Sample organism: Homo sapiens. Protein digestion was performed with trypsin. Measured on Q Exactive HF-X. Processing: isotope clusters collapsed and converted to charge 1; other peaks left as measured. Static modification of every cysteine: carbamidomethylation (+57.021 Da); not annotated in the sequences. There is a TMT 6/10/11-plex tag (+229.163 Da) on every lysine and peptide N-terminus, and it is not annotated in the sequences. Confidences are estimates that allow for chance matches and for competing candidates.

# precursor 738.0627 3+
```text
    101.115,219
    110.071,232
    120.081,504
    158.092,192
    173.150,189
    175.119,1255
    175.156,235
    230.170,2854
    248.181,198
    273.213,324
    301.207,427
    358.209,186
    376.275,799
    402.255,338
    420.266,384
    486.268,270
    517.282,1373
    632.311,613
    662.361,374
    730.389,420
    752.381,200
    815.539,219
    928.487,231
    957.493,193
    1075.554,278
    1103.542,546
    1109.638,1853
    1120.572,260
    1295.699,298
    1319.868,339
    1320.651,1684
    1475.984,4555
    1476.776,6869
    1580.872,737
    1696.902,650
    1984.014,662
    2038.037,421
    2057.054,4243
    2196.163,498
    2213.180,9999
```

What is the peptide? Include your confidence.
{"ATN[Deamidated]DSVVADKSCEK": "99%"}

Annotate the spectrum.
230.170 → cleaved tag
273.213 → a1
301.207 → b1
376.275 → y1
402.255 → b2
517.282 → b3
632.311 → b4
752.381 → y4
1075.554 → a9
1103.542 → b9
1109.638 → y5
1295.699 → y7
1580.872 → y10

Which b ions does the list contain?
b1, b2, b3, b4 and b9.

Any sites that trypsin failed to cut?
missed=1; after K10.

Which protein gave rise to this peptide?
Proteasome subunit beta type-10 (PSMB10, P40306), residues 59 to 72.

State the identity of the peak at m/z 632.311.
m/z 632.311 = b4; the first 4 residues (ATND), charge 1+.